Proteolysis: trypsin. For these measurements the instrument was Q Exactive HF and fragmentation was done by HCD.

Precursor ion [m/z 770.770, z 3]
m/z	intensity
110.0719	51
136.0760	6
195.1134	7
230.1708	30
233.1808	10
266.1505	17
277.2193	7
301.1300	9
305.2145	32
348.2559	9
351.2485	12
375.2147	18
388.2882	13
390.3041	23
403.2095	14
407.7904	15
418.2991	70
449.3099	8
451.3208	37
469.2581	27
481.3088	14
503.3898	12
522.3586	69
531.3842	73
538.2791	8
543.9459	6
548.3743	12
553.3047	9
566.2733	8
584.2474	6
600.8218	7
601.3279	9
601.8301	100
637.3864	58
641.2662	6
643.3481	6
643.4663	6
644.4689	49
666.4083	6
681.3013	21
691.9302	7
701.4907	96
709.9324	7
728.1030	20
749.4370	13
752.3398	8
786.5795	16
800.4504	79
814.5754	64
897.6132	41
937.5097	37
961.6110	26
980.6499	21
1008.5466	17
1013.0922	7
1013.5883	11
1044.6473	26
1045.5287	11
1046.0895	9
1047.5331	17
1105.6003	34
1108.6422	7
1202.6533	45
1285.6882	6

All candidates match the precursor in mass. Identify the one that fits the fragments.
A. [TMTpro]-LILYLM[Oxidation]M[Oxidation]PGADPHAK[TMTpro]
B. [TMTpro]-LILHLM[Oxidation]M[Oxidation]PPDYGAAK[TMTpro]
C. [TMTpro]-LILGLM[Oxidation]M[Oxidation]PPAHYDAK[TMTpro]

C, [TMTpro]-LILGLM[Oxidation]M[Oxidation]PPAHYDAK[TMTpro]. Matched b and y fragment ions: 5 for A, 5 for B and 18 for C.

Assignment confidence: 99%
Marked peaks:
  451.3208 y1
  522.3586 y2
  637.3864 y3
  800.4504 y4
  937.5097 y5
  469.2581 y5++
  1008.5466 y6
  1105.6003 y7
  553.3047 y7++
  1202.6533 y8
  601.8301 y8++
  418.2991 b1
  531.3842 b2
  644.4689 b3
  701.4907 b4
  814.5754 b5
  961.6110 b6
  1108.6422 b7
  1285.6882 y9-CH4SO
  897.6132 b6-CH4SO
  1044.6473 b7-CH4SO
  390.3041 a1
  503.3898 a2
  786.5795 a5
  749.4370 prec-CH4SO+++
  195.1134 internal PP
  266.1505 internal PPA
  301.1300 internal HY
  403.2095 internal PPAH
  566.2733 internal PPAHY
  584.2474 internal PAHYD
  681.3013 internal PPAHYD
  110.0719 Imm-H
  136.0760 Imm-Y
  305.2145 intact tag